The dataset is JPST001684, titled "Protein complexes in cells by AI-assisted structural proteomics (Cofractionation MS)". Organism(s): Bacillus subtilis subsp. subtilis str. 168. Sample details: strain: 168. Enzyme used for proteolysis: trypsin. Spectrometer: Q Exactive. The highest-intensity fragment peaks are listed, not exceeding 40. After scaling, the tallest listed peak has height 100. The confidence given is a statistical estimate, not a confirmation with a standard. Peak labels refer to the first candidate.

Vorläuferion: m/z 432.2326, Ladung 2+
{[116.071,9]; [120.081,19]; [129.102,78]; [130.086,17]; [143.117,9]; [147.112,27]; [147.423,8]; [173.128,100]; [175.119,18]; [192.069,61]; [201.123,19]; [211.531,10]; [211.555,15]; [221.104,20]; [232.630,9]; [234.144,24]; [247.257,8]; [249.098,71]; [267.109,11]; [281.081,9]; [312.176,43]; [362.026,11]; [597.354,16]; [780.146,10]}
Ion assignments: -
Call: no reliable match